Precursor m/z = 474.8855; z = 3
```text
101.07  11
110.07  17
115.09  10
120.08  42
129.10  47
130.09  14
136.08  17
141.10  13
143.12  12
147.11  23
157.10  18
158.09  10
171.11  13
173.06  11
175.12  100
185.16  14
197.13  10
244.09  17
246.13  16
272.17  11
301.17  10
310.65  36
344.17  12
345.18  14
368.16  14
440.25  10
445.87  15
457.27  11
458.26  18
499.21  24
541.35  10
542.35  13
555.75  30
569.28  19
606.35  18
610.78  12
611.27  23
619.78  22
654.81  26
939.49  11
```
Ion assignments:
175.12,y1+ +R
246.13,y3++ +RC[+57.0215]
310.65,y4++ +E
368.16,y5++ +D
499.21,y7++ +FD
555.75,y8++ +I
619.78,y9++ +Q
445.87,y10+++ +P
158.09,y1-NH3+
610.78,y9-H2O++
611.27,y9-NH3++
157.10,a2+
101.07,Q immonium
120.08,F immonium
Sequences that fit: {"SPQIFDDERC[+57.0215]R": "99%"}
Modified residues: carbamidomethylation on C10
Calculated monoisotopic mass: 1421.6358 Da
Precursor mass error: -0.8 ppm
Bonds covered: 8 of 10
From protein: Unconventional myosin-Id (Myo1d, Q5SYD0)
Neutral mass: 1421.635 Da

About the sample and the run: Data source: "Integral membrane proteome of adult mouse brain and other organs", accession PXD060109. The sample material stems from Mus musculus. Experimental condition: genotype: wild type; material: intestine; extract: integral membrane fraction (carbonate-extracted); time: adult. Protease for the digest: trypsin.